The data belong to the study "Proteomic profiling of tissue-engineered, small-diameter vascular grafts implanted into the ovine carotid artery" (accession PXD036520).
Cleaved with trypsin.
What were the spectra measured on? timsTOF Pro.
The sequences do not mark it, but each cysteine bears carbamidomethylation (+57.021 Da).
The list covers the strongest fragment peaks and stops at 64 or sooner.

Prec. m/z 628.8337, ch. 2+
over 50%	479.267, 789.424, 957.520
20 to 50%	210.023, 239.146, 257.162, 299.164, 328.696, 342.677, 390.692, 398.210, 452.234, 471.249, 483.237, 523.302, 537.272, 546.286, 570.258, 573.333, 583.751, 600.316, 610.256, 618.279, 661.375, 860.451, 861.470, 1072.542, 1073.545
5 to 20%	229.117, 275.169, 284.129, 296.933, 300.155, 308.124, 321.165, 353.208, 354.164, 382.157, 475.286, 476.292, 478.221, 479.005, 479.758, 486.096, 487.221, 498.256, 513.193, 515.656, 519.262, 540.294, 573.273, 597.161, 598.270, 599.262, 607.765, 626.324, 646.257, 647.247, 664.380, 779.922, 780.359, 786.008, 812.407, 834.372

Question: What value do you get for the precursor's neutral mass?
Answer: M = (m/z − 1.00728) × 2 = 1255.653 Da.

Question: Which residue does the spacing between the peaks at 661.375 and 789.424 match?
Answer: The step is 128.049; glutamine (Q) has residue mass 128.059 and matches it.

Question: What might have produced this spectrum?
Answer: ALDPAQWTVQK [0.99]

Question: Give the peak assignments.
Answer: 257.162 [y_2-18], 275.169 [y_2], 300.155 [b_3], 475.286 [y_4], 479.267 [y_8(2+)], 483.237 [internal PAQW], 661.375 [y_5], 789.424 [y_6], 860.451 [y_7], 957.520 [y_8], 1072.542 [y_9]

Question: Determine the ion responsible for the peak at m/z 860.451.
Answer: m/z 860.451 is y_7: the last 7 residues (AQWTVQK), charge 1+.